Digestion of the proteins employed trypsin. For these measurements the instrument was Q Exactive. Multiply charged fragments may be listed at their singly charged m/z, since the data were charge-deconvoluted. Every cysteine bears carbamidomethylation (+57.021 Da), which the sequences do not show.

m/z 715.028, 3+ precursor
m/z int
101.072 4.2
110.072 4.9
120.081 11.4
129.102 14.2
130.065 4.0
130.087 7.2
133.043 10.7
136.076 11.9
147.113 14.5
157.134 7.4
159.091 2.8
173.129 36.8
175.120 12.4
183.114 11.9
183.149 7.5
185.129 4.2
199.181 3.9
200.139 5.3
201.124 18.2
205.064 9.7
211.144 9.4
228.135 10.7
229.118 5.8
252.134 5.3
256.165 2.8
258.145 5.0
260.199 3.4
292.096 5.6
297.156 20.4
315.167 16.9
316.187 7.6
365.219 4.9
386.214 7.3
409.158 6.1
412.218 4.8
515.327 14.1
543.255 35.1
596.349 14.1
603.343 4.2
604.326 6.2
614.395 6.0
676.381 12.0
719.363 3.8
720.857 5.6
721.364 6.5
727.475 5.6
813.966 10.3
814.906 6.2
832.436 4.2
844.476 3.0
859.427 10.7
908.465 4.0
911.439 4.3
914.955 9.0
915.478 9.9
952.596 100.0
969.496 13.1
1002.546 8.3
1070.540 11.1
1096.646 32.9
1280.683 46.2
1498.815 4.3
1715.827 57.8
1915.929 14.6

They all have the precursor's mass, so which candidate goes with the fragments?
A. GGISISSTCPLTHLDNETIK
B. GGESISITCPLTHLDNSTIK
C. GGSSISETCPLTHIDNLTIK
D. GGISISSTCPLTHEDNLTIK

Option A, GGISISSTCPLTHLDNETIK. Matched b and y fragment ions: 15 for A, 2 for B, 3 for C and 13 for D.

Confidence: secure
Fragment matches: 110.072 [immonium H] | 129.102 [y1-H2O] | 130.087 [y1-NH3] | 133.043 [immonium C(cam)] | 147.113 [y1] | 200.139 [a3] | 228.135 [b3] | 258.145 [int. GIS] | 260.199 [y2] | 297.156 [b4-H2O] | 315.167 [b4] | 604.326 [y5] | 719.363 [y6] | 720.857 [y12^2] | 721.364 [y12^2 isotope] | 814.906 [y14^2] | 832.436 [y7] | 914.955 [y16^2] | 969.496 [y8] | 1070.540 [y9] | 1280.683 [y11] | 1715.827 [y15] | 1915.929 [y17]